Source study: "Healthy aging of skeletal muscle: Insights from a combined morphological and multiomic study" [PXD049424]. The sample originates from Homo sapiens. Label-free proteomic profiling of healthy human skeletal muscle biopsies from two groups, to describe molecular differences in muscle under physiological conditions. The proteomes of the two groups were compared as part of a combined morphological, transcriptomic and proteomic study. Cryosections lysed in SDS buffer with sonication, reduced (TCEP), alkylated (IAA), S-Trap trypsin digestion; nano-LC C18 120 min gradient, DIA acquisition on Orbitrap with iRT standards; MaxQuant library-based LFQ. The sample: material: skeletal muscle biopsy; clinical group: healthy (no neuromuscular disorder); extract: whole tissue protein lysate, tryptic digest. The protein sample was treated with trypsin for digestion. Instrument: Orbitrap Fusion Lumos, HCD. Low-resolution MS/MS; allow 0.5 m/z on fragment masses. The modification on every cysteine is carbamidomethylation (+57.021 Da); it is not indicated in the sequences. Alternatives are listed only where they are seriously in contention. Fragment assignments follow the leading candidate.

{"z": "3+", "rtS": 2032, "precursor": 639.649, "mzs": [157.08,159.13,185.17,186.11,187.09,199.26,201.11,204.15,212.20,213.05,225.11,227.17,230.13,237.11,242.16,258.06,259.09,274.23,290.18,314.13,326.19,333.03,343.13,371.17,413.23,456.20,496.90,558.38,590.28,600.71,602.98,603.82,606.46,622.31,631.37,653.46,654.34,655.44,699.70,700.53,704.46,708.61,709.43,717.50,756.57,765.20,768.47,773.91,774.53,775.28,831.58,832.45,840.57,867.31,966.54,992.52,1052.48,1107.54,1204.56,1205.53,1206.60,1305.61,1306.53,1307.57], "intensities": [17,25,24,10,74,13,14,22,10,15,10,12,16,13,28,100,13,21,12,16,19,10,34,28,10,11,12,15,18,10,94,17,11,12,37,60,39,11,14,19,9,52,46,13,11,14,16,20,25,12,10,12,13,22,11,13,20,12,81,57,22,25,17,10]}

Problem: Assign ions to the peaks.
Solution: 204.15 y2 +GK | 590.28 y5 +KEE | 832.45 y7 +EI | 992.52 y8 +C | 496.90 y8^2+ | 1107.54 y9 +D | 1204.56 y10 +P | 602.98 y10^2+ | 1305.61 y11 +T | 653.46 y11^2+ | 717.50 y12^2+ +Q | 773.91 y13^2+ +L | 187.09 b2 +GE | 258.06 b3 +A | 371.17 b4 +L | 159.13 a2 | 230.13 a3 | 1205.53 y10 iso1 | 1306.53 y11 iso1

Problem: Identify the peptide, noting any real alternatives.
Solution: GEALLQTPDCEIKEEGK (0.99)